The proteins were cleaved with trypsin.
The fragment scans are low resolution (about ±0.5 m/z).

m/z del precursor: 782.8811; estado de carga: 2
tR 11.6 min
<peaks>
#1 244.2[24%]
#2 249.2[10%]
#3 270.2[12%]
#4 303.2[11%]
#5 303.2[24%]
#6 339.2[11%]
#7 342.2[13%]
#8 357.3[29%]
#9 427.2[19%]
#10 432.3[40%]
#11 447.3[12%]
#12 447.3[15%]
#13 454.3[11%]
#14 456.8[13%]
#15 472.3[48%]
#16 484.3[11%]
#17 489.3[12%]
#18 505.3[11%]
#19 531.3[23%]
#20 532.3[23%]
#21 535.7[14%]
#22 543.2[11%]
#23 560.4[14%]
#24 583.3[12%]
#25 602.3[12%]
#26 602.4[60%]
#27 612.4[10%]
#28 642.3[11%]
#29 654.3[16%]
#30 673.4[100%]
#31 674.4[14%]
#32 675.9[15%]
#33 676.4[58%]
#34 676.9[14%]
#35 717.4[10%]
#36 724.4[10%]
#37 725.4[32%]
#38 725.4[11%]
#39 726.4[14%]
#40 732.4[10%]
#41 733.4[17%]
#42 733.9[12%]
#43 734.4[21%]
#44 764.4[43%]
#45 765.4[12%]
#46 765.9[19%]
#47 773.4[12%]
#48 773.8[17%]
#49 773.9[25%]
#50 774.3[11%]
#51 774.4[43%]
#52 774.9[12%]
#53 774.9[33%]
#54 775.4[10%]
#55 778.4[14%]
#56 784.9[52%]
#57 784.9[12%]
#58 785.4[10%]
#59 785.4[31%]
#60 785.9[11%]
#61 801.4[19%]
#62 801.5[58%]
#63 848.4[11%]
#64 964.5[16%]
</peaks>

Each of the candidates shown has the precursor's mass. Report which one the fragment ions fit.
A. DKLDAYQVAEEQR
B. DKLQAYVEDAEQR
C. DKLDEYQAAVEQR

DKLDEYQAAVEQR, option C. Ion matches (b and y): 7 for A, 7 for B and 12 for C.

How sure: 99%
Matched peaks: 244.2 [b2], 303.2 [y2], 339.2 [b3-H2O], 357.3 [b3], 432.3 [y3], 454.3 [b4-H2O], 472.3 [b4], 531.3 [y4], 583.3 [b5-H2O], 602.4 [y5], 673.4 [y6], 674.4 [y6 isotope], 725.4 [y12 2+], 764.4 [b6], 765.4 [b6 isotope], 773.9 [prec-H2O 2+], 801.5 [y7], 964.5 [y8]